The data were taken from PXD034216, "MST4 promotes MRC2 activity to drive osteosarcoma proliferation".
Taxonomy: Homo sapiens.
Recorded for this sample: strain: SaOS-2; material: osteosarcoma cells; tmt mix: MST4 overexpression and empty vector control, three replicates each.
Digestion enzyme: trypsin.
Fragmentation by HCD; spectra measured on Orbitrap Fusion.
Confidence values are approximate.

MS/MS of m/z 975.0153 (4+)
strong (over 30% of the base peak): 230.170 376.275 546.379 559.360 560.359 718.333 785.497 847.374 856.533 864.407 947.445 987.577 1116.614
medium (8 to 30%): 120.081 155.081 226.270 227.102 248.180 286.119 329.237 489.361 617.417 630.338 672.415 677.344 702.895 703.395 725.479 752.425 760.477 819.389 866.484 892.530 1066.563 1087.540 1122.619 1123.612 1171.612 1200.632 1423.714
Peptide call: [TMT6plex]-DDVAQTDLLQIDPNFGSK[TMT6plex]EDFDSLLQSAK[TMT6plex]
Probability: 60%
Other contenders: something else, probability 40%
Fragment assignments: [(120.081, "imm. F"), (230.170, "whole tag"), (376.275, "y1"), (630.338, "b4"), (1087.540, "b8"), (1122.619, "y16 2+"), (1200.632, "b9")]